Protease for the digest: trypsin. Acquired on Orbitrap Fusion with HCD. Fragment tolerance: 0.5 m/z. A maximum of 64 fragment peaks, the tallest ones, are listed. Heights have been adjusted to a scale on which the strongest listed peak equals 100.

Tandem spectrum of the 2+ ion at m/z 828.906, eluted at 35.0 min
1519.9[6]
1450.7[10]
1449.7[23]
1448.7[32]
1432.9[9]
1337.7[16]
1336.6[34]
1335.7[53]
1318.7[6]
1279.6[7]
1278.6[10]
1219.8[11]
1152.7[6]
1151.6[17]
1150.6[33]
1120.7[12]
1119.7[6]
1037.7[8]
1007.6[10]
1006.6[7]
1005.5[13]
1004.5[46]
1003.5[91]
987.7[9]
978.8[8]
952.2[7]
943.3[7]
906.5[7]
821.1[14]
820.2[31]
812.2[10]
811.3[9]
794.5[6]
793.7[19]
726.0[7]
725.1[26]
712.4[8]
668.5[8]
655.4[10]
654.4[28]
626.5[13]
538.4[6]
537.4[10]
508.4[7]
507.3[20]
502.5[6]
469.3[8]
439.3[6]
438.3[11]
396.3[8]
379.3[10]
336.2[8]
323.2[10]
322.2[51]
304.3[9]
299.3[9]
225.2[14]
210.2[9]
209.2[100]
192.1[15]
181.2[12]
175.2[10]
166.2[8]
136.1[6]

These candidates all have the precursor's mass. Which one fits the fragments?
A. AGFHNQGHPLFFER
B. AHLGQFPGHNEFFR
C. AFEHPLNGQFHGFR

It is B, AHLGQFPGHNEFFR. Matched b and y ions stand at 5 for A, 18 for B and 9 for C.

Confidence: 99%
Peak identities:
mz,ion
175.2,y1
181.2,a2
192.1,b2-NH3
209.2,b2
304.3,b3-H2O or y2-H2O
322.2,y2 or b3
379.3,b4
469.3,y3
502.5,y8 2+
507.3,b5
508.4,b5 iso1
626.5,a6
654.4,b6
655.4,b6 iso1
712.4,y5
725.1,y12 2+
793.7,y13 2+
820.2,prec-H2O 2+
906.5,y7
1003.5,y8
1004.5,y8 iso1
1150.6,y9
1151.6,y9 iso1
1278.6,y10
1279.6,y10 iso1
1335.7,y11
1336.6,y11 iso1
1448.7,y12
1449.7,y12 iso1